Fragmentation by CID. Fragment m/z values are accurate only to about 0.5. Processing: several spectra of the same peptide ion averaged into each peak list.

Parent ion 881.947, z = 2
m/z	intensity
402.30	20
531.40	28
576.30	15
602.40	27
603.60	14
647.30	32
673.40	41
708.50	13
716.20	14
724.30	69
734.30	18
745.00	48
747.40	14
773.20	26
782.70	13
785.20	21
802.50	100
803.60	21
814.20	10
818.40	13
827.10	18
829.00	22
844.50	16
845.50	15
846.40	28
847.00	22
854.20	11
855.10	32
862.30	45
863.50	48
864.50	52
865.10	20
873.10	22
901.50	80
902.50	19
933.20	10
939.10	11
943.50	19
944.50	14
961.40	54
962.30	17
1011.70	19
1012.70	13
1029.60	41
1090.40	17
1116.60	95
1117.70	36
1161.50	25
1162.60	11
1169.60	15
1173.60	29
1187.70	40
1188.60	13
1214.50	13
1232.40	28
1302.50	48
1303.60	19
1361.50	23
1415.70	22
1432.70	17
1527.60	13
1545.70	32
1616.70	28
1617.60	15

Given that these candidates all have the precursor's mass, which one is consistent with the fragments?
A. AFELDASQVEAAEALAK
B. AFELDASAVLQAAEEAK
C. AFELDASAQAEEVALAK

A, that is, AFELDASQVEAAEALAK. Matching b and y ions: 26 for A, 13 for B and 17 for C.

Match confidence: 99%
Annotation: 402.30 y4; 531.40 y5; 576.30 b5; 602.40 y6; 603.60 y6 iso1; 647.30 b6; 673.40 y7; 708.50 y14++; 716.20 b7-H2O; 734.30 b7; 773.20 y15++; 802.50 y8; 803.60 y8 iso1; 844.50 b8-H2O; 846.40 y16++; 862.30 b8; 873.10 parent-H2O++; 901.50 y9; 902.50 y9 iso1; 943.50 b9-H2O; 944.50 b9-H2O iso1; 961.40 b9; 962.30 b9 iso1; 1029.60 y10; 1090.40 b10; 1116.60 y11; 1117.70 y11 iso1; 1161.50 b11; 1162.60 b11 iso1; 1169.60 y12-H2O; 1187.70 y12; 1188.60 y12 iso1; 1214.50 b12-H2O; 1232.40 b12; 1302.50 y13; 1303.60 y13 iso1; 1361.50 b13; 1415.70 y14; 1432.70 b14; 1545.70 b15; 1616.70 b16; 1617.60 b16 iso1